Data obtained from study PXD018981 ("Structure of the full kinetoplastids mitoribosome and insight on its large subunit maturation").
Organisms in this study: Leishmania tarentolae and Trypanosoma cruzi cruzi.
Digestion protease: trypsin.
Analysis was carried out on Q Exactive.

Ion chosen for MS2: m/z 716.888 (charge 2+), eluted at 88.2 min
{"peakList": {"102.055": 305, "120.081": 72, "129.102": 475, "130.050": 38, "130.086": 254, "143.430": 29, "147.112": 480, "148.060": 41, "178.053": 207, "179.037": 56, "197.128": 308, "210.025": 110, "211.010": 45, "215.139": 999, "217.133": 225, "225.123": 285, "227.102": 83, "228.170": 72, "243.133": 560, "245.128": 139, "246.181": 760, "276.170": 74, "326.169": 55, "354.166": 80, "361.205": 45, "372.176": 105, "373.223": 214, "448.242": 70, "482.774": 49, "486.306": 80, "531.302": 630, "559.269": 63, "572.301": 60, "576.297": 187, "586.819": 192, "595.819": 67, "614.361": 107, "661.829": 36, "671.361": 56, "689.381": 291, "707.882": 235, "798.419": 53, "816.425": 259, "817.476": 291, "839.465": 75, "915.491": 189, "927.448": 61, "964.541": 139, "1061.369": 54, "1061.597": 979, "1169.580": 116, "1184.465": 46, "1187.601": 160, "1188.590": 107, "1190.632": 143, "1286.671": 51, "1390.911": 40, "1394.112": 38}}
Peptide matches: {"ELEPFKIQSDVK": 0.99}
Formula: C65H105N15O21
Calculated monoisotopic mass: 1431.7609 Da
Matched intensity: 82%
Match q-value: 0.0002
Residues whose order the peaks leave open: E1-L2
Annotated peaks: 102.055: a1, 120.081: immonium F, 129.102: y1-H2O, 130.086: y1-NH3, 147.112: y1, 215.139: a2, 217.133: PF-CO internal, 225.123: b2-H2O, 227.102: EP internal, 228.170: y2-H2O, 243.133: b2, 245.128: PF internal, 246.181: y2, 276.170: FK internal, 354.166: b3-H2O, 361.205: y3, 372.176: b3, 373.223: PFK internal, 448.242: y4, 482.774: y8 2+, 486.306: PFKI internal, 531.302: y9 2+, 559.269: y5-NH3, 576.297: y5, 586.819: y10-H2O 2+, 595.819: y10 2+, 614.361: PFKIQ internal, 689.381: y6, 707.882: prec-H2O 2+, 817.476: y7, 839.465: b7-H2O, 964.541: y8, 1061.597: y9, 1169.580: b10-H2O, 1187.601: b10, 1190.632: y10